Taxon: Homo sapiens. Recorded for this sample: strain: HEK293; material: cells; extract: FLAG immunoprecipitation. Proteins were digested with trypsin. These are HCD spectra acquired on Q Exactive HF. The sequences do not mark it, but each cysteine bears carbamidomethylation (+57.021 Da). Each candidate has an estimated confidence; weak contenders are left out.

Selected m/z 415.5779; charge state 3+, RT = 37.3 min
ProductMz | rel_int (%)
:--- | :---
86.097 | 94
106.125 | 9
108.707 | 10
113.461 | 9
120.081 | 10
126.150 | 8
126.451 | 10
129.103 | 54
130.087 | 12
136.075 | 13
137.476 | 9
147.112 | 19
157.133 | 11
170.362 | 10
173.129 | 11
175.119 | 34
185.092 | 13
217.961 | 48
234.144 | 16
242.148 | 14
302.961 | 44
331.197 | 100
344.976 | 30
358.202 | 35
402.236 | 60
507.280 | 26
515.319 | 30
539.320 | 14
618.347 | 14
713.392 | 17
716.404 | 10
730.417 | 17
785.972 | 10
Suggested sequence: KILSNSSLAPSK, 90%
PTMs: none
Molecular formula: C54H97N15O18
Explained intensity: 54%
Backbone bonds with an ion: 5 of 11
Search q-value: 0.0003
Organism: Homo sapiens
Measured neutral mass: 1243.712 Da
Annotation: 86.10 = imm L/I, 129.10 = y1-H2O, 130.09 = y1-NH3, 147.11 = y1, 185.09 = internal PS, 234.14 = y2, 331.20 = y3, 402.24 = y4, 515.32 = y5, 539.32 = b5-NH3, 713.39 = b7-NH3, 730.42 = b7